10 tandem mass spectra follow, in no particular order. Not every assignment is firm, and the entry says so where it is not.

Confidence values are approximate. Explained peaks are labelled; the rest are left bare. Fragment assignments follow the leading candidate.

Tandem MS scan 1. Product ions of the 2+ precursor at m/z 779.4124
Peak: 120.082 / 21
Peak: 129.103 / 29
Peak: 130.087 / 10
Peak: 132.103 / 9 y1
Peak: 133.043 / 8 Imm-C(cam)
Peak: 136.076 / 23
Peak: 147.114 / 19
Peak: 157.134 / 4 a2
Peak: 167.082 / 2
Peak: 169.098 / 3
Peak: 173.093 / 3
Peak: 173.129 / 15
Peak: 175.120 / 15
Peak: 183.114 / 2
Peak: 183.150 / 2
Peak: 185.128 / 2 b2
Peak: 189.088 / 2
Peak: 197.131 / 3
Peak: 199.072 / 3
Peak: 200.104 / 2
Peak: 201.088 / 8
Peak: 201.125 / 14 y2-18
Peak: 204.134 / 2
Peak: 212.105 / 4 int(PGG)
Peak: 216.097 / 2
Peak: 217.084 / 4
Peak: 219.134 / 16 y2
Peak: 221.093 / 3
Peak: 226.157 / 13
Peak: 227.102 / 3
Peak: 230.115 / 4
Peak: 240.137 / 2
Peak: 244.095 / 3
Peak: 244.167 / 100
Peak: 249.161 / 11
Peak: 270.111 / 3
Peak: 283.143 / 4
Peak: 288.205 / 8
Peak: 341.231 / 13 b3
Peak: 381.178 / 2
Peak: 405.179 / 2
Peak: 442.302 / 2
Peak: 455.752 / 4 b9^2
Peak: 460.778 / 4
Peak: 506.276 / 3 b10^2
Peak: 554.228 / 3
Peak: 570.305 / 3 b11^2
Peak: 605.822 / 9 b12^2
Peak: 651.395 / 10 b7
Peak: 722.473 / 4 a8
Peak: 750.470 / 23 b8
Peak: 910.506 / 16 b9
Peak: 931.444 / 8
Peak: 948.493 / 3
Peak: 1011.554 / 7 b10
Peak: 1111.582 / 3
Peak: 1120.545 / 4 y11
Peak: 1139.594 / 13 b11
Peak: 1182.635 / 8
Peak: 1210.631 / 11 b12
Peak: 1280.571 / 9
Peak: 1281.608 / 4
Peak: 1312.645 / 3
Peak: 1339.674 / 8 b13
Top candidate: ALRPGGVVC[Carbamidomethyl]TQAESL
How sure: very high, 99%
Runners-up: none found
Mods: carbamidomethylation on C9
Elemental formula: C65H112N20O22S
Cleavages seen: 11 of 14
Order taken from the database: A1-L2, G5-V7

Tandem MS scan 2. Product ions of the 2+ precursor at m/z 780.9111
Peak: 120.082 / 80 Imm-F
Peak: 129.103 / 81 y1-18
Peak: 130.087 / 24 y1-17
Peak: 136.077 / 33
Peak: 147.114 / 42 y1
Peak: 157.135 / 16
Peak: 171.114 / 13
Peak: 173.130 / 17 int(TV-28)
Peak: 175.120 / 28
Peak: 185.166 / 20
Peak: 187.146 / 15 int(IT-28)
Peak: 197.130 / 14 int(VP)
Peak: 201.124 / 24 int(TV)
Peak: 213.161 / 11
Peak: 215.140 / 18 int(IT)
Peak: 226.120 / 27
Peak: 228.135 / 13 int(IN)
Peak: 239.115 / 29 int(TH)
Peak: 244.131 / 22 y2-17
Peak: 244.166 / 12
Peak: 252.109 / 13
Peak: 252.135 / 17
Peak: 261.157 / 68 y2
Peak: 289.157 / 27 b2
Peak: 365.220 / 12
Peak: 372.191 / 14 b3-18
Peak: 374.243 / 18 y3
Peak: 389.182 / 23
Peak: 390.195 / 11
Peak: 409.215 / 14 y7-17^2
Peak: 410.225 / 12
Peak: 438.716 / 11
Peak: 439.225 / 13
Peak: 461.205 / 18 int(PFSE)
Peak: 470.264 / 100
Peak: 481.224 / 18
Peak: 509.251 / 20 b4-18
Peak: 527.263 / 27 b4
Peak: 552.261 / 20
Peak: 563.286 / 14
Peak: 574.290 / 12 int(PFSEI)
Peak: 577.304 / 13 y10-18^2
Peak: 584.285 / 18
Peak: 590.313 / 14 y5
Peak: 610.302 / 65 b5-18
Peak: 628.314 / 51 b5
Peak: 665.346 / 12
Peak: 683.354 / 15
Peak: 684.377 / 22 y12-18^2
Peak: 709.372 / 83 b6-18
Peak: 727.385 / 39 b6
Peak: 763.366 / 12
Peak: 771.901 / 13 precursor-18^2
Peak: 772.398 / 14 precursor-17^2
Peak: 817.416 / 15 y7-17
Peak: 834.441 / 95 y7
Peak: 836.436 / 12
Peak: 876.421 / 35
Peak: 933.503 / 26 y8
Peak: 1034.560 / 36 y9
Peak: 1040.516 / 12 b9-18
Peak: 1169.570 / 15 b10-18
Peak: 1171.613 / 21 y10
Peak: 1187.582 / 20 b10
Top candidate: [Formyl]-FITHTVPFSEINK
How sure: high, 85%
Runners-up: none found
Mods: formylation on the N-terminus
Elemental formula: C73H109N17O21
Cleavages seen: 9 of 12
Order taken from the database: F1-I2, P7-F8, S9-E10

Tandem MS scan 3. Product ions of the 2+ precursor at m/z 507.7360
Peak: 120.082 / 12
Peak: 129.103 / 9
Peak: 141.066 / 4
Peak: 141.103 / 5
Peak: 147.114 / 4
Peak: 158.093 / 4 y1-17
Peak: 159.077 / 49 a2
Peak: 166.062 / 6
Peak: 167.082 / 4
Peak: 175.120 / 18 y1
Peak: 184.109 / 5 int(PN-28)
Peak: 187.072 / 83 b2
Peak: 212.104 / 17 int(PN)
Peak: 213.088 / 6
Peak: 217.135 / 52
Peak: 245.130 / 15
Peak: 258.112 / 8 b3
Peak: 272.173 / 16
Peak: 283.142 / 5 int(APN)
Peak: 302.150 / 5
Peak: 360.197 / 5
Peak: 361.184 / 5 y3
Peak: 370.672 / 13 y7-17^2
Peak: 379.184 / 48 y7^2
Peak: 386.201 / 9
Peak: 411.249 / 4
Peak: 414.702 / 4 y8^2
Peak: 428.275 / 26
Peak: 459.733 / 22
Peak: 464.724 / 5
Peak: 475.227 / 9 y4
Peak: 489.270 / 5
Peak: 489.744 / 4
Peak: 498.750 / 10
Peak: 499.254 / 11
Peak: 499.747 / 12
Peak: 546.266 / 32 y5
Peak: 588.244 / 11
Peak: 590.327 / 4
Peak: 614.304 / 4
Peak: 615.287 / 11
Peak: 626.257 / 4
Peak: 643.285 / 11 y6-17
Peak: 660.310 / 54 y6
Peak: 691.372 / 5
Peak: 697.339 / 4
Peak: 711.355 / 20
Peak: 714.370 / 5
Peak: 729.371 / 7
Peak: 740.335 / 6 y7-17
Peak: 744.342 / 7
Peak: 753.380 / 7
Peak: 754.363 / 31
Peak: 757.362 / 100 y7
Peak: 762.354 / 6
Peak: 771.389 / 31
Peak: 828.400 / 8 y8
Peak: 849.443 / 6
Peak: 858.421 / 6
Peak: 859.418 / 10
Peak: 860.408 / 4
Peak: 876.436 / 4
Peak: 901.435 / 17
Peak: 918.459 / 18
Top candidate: DAAPNANS[Formyl]AR
How sure: high, 85%
Runners-up: none found
Mods: formylation on S8
Elemental formula: C39H63N15O17
Cleavages seen: 7 of 9
Order taken from the database: D1-A2, S8-A9

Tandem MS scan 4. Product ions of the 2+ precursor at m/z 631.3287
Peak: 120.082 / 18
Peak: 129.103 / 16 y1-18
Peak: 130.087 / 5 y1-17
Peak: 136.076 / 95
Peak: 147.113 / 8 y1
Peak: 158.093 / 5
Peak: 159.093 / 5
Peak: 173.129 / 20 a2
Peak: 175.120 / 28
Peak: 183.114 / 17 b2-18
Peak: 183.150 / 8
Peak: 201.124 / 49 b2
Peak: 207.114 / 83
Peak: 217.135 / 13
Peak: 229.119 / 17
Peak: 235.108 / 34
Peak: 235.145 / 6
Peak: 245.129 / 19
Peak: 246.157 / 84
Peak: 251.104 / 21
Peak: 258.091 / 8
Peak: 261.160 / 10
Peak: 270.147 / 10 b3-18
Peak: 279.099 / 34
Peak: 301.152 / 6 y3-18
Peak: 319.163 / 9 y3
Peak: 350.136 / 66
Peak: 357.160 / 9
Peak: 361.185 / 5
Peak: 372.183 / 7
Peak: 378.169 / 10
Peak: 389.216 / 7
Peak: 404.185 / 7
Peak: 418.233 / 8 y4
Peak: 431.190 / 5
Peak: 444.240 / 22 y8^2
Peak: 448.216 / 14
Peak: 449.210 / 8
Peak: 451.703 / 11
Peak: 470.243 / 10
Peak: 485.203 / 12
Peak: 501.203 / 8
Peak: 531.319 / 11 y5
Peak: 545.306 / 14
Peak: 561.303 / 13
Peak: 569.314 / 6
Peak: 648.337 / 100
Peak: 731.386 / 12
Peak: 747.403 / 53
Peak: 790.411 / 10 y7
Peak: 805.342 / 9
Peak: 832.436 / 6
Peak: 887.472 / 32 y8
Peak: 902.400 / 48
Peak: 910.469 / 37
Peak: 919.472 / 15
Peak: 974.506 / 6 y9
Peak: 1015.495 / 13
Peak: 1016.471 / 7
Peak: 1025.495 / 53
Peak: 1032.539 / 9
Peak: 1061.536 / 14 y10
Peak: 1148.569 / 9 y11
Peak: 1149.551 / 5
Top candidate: LSSSPC[Carbamidomethyl]VLVS[Formyl]GK
How sure: high, 85%
Runners-up: none found
Mods: carbamidomethylation on C6 and formylation on S10
Elemental formula: C53H92N14O19S
Cleavages seen: 9 of 11
Order taken from the database: C6-V7, S10-G11

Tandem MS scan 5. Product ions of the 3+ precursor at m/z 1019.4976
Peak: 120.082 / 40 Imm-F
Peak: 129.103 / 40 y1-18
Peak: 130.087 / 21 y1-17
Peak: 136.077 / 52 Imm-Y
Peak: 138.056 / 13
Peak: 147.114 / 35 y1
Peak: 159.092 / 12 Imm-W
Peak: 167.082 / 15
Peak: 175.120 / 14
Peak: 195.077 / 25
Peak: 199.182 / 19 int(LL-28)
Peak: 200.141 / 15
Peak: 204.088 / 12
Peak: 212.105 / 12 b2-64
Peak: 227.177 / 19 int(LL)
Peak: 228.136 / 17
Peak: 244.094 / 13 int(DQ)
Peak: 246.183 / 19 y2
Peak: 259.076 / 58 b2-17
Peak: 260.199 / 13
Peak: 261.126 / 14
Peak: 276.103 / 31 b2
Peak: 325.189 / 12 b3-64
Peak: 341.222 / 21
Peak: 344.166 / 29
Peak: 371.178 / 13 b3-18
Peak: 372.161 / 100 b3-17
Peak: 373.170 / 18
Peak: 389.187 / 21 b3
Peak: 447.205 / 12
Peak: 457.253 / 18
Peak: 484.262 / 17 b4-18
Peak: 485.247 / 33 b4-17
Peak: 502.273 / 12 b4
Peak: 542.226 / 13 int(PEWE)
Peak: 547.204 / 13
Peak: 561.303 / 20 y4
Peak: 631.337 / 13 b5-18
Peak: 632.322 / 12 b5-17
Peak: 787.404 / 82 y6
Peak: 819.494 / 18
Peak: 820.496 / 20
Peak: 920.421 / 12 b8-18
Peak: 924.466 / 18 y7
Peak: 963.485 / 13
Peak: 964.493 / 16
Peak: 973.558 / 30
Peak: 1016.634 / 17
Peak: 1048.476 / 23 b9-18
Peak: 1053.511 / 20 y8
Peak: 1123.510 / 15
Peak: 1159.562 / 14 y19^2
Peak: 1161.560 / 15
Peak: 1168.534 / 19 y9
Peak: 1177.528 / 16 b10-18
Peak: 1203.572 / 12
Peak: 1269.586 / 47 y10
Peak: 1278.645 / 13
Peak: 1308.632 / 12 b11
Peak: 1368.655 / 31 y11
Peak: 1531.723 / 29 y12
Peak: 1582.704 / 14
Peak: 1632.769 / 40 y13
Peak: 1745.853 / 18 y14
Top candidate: QM[Oxidation]LLFSSDQELLTYVTDEHPEWEVK selected as M+3
How sure: very high, 99%
Runners-up: none found
Mods: oxidation on M2
Elemental formula: C137H205N31O46S
Cleavages seen: 16 of 24
Order taken from the database: Q1-M2, F5-S6, S7-L11, P20-E21, W22-E23

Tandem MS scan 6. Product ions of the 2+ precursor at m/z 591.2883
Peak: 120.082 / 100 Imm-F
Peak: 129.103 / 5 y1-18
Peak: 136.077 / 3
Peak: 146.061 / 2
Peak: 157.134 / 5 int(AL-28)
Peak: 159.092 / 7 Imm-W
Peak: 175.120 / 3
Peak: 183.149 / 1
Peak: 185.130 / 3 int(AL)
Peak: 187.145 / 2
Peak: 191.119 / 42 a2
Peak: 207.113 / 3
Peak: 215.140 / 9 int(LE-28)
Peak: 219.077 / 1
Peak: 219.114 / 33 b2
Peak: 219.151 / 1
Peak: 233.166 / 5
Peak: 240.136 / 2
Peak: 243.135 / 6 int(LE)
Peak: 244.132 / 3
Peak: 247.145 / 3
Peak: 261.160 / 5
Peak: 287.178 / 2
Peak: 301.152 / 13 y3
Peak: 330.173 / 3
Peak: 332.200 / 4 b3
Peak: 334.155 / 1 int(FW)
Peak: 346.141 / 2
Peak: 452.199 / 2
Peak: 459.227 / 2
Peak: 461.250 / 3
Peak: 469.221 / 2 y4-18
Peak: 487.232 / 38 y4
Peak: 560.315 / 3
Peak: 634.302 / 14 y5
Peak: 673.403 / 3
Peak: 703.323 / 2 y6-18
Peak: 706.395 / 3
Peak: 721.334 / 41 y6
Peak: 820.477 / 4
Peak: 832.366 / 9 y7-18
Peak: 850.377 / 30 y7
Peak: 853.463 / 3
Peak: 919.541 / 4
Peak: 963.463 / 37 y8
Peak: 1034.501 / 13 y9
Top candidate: FALESFWD[Dehydrated]GK
How sure: high, 85%
Runners-up: none found
Mods: dehydration on D8
Elemental formula: C58H76N12O15
Cleavages seen: 7 of 9
Order taken from the database: D8-K10

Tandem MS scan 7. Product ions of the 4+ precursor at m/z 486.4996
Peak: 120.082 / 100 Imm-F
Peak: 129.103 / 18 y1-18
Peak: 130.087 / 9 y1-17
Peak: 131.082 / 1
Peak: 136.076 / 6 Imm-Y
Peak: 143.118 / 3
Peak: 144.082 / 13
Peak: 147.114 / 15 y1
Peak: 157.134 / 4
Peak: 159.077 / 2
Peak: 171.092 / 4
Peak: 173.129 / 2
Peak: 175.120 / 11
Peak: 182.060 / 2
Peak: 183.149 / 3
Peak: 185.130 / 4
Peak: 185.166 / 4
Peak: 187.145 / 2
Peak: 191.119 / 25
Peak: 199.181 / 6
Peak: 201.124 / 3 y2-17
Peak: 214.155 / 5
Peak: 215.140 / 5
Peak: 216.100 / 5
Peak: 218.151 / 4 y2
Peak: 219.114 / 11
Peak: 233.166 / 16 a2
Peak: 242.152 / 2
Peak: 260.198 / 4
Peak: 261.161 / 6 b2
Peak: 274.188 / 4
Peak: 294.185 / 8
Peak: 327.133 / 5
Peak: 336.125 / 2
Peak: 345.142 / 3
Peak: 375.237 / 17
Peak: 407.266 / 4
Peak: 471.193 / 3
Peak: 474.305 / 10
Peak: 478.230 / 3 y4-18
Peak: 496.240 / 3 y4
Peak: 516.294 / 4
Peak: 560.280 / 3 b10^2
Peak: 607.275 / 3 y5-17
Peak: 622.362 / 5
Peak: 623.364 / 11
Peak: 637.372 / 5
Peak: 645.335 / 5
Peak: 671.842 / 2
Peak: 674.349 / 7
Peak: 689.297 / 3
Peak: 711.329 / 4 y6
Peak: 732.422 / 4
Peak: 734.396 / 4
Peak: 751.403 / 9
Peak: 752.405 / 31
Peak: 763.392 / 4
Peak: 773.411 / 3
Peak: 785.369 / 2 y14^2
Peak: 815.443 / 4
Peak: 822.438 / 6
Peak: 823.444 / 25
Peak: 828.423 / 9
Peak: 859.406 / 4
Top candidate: IFLEDGHHIGISQS[Formyl]YAK
How sure: low, 40%
Runners-up: none found

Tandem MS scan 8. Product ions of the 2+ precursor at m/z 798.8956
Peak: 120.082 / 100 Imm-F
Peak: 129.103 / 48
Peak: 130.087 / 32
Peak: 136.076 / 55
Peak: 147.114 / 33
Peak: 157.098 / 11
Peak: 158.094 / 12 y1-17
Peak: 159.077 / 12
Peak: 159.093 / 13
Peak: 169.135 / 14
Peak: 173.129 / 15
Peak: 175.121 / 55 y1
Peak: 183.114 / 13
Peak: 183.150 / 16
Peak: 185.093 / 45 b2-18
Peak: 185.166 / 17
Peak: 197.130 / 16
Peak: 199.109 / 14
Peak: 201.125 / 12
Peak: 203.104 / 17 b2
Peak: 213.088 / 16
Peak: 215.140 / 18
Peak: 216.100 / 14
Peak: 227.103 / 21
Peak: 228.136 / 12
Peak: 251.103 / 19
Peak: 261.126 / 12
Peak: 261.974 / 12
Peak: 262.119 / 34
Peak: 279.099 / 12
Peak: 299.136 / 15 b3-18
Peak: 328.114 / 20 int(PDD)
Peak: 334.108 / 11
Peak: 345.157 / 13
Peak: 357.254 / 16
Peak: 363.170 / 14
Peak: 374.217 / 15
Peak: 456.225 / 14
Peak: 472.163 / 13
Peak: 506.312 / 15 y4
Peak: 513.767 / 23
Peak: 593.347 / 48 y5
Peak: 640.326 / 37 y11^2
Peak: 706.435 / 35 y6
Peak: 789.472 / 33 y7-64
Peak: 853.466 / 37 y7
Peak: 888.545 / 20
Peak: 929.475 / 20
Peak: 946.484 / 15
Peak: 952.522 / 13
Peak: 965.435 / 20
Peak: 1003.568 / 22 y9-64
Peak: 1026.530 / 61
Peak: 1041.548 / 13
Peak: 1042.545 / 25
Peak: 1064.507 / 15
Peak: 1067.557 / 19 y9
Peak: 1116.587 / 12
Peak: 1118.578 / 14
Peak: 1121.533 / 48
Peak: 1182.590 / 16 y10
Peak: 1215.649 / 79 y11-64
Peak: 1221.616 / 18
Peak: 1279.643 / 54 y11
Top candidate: TTNPDDVM[Oxidation]ISFALR selected as M+1
How sure: very high, 99%
Runners-up: none found
Mods: oxidation on M8
Elemental formula: C68H110N18O24S
Cleavages seen: 9 of 13
Order taken from the database: D6-V7, F11-L13

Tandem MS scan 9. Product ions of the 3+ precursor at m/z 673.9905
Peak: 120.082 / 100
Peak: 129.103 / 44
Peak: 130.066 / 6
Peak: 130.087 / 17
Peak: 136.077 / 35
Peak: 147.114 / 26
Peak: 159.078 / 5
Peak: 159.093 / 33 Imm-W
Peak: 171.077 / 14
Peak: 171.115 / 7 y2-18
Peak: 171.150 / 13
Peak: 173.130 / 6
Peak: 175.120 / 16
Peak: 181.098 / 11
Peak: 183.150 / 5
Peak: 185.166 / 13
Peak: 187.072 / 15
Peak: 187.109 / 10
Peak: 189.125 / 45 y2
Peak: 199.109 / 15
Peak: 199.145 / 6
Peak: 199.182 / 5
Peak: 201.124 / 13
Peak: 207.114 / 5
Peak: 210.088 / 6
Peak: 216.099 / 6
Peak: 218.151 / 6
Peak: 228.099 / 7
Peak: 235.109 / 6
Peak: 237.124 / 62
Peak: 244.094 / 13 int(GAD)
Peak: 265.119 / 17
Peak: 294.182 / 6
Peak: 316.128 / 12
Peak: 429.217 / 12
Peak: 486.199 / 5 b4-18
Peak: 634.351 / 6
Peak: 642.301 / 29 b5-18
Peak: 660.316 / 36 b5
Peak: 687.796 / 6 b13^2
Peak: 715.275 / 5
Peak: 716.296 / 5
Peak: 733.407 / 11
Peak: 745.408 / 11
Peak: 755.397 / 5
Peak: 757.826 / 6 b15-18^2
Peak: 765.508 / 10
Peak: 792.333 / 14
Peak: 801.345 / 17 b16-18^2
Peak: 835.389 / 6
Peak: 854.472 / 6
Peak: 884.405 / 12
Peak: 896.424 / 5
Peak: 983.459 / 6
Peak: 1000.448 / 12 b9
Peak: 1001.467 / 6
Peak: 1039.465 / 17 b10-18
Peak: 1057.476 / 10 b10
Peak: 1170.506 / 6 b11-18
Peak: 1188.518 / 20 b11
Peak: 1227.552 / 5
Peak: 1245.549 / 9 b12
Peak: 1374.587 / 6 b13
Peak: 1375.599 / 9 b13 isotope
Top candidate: ESWTRPGADGMGEGTSLVVA
How sure: high, 90%
Runners-up: none found
Mods: none
Elemental formula: C85H134N24O31S
Cleavages seen: 7 of 19
Order taken from the database: E1-R5, P6-D9, G14-V18, V19-A20

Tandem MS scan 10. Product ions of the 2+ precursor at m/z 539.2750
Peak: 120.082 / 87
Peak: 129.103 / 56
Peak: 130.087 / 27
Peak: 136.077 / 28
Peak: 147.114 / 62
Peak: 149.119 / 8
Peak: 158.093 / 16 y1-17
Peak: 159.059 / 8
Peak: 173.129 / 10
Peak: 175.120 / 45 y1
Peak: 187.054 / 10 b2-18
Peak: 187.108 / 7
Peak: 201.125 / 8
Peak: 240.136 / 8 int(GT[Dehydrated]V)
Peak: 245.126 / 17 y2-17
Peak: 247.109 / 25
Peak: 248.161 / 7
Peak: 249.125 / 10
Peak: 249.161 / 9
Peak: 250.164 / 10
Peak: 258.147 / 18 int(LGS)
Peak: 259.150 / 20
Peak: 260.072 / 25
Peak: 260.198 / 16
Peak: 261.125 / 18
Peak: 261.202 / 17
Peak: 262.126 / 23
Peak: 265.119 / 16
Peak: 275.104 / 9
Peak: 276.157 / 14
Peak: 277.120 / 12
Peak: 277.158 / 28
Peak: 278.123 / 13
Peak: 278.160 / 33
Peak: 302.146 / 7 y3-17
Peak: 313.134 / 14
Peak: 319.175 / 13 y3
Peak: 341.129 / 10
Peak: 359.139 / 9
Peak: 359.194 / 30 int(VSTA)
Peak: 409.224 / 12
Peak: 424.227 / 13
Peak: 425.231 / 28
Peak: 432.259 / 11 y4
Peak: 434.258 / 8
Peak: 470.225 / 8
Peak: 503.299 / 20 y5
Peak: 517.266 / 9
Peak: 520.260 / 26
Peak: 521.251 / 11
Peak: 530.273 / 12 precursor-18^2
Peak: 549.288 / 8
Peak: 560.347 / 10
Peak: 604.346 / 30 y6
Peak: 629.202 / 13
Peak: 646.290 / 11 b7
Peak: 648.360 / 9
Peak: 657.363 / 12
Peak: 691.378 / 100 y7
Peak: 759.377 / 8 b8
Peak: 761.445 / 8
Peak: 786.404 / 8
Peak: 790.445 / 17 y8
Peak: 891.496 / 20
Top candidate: M[Oxidation]GT[Dehydrated]VSTALGSR
How sure: very low, 35%
Runners-up: none found

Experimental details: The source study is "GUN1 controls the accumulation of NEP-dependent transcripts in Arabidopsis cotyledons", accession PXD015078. The analysed material came from Arabidopsis thaliana. Protein cleavage by trypsin. Note that the instrument was Q Exactive.